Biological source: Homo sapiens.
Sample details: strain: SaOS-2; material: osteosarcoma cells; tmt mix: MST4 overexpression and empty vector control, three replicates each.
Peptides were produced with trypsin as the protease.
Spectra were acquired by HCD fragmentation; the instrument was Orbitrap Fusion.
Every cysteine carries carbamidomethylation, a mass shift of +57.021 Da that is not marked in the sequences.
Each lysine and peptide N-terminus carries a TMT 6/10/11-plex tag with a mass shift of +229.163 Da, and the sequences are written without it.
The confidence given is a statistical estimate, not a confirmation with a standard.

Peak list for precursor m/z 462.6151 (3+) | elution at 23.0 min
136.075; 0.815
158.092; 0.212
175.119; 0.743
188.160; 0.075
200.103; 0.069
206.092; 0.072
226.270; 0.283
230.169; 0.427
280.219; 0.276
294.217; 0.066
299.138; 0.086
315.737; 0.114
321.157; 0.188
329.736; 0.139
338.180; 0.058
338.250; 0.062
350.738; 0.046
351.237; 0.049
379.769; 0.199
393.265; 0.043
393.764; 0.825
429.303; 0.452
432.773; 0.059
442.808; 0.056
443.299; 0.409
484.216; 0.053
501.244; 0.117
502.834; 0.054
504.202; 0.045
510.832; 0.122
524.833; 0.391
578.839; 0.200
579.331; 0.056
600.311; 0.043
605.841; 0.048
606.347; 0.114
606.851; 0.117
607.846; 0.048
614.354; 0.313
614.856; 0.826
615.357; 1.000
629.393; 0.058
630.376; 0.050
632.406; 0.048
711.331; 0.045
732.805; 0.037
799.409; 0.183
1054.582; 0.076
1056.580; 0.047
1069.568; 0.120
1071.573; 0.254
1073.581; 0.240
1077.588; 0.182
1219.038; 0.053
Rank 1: KAQVYYR, 0.99
Mods: only the fixed ones
Elemental formula: C59[13C]8H106N14[15N]2O15
Mass error: +0.1 ppm
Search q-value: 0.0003
Protein match: Endothelin-converting enzyme 1 (ECE1, P42892)
Location: 177-183
Neutral mass: 1384.823 Da
Ion assignments: 136.075 imm(Y); 158.092 y1-NH3; 175.119 y1; 230.169 cleaved tag; 294.217 b1^2+; 321.157 y2-NH3; 329.736 b2^2+; 338.180 y2; 393.764 b3^2+; 443.299 b4^2+; 484.216 y3-NH3; 501.244 y3; 524.833 b5^2+; 600.311 y4; 799.409 y6